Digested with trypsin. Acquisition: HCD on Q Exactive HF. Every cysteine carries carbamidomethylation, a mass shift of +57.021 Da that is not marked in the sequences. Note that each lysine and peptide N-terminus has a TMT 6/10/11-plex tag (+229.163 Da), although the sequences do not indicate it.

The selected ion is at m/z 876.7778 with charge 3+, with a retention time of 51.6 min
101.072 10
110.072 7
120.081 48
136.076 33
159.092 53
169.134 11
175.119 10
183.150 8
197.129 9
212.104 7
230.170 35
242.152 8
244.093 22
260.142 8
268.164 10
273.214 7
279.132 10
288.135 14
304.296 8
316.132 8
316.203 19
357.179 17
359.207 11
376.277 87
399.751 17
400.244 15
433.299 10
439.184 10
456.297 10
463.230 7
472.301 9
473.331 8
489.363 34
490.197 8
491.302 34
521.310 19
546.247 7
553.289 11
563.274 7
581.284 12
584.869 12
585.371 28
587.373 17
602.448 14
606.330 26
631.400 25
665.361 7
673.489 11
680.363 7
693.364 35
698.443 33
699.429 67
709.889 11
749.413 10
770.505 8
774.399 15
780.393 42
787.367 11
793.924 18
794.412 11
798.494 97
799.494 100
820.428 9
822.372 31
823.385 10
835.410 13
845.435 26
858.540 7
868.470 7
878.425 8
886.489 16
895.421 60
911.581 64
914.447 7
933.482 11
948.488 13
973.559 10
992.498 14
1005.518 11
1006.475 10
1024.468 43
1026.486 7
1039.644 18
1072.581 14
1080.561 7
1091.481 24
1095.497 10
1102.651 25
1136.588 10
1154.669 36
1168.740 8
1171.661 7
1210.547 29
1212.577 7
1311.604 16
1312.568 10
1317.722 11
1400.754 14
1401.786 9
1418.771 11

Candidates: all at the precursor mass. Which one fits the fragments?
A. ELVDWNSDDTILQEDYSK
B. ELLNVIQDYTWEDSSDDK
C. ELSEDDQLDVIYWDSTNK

The answer is B, ELLNVIQDYTWEDSSDDK.

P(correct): 99%
Peak assignments: 101.072 = imm(Q), 136.076 = imm(Y), 159.092 = imm(W), 230.170 = cleaved tag, 242.152 = int(IQ), 244.093 = int(QD), 260.142 = int(TW-28), 288.135 = int(TW), 316.132 = int(WE), 357.179 = int(IQD), 359.207 = b1, 376.277 = y1, 472.301 = b2, 491.302 = y2, 585.371 = b3, 606.330 = y3, 693.364 = y4, 699.429 = b4, 770.505 = a5, 780.393 = y5, 798.494 = b5, 799.494 = b5 isotope, 895.421 = y6, 911.581 = b6, 1024.468 = y7, 1039.644 = b7, 1154.669 = b8, 1210.547 = y8, 1311.604 = y9, 1317.722 = b9, 1400.754 = b10-18, 1418.771 = b10